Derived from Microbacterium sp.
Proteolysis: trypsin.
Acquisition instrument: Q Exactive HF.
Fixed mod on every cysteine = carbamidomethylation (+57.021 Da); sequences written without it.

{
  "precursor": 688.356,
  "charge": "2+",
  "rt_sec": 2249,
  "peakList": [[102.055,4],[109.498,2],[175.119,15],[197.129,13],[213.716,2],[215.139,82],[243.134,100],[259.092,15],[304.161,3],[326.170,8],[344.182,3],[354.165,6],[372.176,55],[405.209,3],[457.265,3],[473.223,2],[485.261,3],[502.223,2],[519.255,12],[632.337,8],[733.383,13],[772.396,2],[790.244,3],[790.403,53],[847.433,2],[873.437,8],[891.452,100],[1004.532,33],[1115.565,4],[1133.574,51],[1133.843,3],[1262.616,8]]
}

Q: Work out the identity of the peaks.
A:
| m/z | ion |
|---|---|
| 175.119 | y1 +R |
| 304.161 | y2 +E |
| 405.209 | y3 +T |
| 519.255 | y4 +N |
| 632.337 | y5 +I |
| 733.383 | y6 +T |
| 790.403 | y7 +G |
| 891.452 | y8 +T |
| 1004.532 | y9 +I |
| 1133.574 | y10 +E |
| 1262.616 | y11 +E |
| 243.134 | b2 +IE |
| 372.176 | b3 +E |
| 485.261 | b4 +I |
| 502.223 | y4-NH3 |
| 772.396 | y7-H2O |
| 873.437 | y8-H2O |
| 1115.565 | y10-H2O |
| 354.165 | b3-H2O |
| 215.139 | a2 |
| 344.182 | a3 |
| 457.265 | a4 |
| 259.092 | int EE |
| 473.223 | int EEIT |
| 102.055 | imm E |

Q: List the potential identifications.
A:
  IEEITGTINTER 0.99

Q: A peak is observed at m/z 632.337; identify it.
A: Assignment for m/z 632.337: y5, i.e. the last 5 residues (INTER), charge 1+.